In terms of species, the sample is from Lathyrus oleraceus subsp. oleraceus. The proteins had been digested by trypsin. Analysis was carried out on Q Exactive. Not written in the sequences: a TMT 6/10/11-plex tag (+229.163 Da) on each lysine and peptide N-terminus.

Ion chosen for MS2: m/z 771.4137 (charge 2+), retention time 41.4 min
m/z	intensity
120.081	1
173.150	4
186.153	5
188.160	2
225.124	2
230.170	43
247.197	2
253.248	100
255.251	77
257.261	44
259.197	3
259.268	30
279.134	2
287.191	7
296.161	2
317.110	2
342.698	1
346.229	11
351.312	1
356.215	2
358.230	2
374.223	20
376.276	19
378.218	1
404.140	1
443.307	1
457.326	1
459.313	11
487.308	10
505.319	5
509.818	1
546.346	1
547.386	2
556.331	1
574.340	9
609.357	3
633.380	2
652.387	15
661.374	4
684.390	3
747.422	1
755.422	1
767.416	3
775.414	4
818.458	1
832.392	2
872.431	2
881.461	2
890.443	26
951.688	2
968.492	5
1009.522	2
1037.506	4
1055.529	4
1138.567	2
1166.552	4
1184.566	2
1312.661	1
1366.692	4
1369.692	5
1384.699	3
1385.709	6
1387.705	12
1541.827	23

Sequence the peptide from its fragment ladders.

The precursor m/z of 771.4137 at charge 2+ translates to a neutral mass of 1540.813 Da.

In the y series, reading runs from the C-terminus and begins at water plus a proton (19.018):
y1 376.276: +357.258 = K(+229.16)
y2 505.319: +129.043 = E
y3 652.387: +147.068 = F
y4 767.416: +115.029 = D
y5 881.461: +114.045 = N
y6 968.492: +87.031 = S
y7 1055.529: +87.037 = S
MH+ - last y ion: 486.29 = a gap, perhaps A + W, after taking off the terminal +229.16

Reading the b ions from the N-terminus, with a proton (1.007) as the start:
b1 287.191: +286.184 = G with the terminal +229.16
b2 374.223: +87.032 = S
b3 487.308: +113.085 = L/I
b4 574.340: +87.032 = S
b5 661.374: +87.034 = S
b6 775.414: +114.040 = N
b7 890.443: +115.029 = D
b8 1037.506: +147.063 = F
b9 1166.552: +129.046 = E
MH+ minus water minus the last b ion: 357.26 = K(+229.16)

matched_peptide = GSISSNDFEK; calculated_mass = 1540.814 Da. Note that the steps do not separate L from I.

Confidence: high, 99%
Peak labels:
m/z 120.081: imm F
m/z 230.170: cleaved tag
m/z 259.197: a1
m/z 287.191: b1
m/z 317.110: internal-SND
m/z 346.229: a2
m/z 356.215: b2-H2O
m/z 374.223: b2
m/z 376.276: y1
m/z 404.140: internal-SSND
m/z 459.313: a3
m/z 487.308: b3
m/z 505.319: y2
m/z 546.346: a4
m/z 556.331: b4-H2O
m/z 574.340: b4
m/z 633.380: a5
m/z 652.387: y3
m/z 661.374: b5
m/z 747.422: a6
m/z 767.416: y4
m/z 775.414: b6
m/z 872.431: b7-H2O
m/z 881.461: y5
m/z 890.443: b7
m/z 968.492: y6
m/z 1009.522: a8
m/z 1037.506: b8
m/z 1055.529: y7
m/z 1166.552: b9
m/z 1541.827: p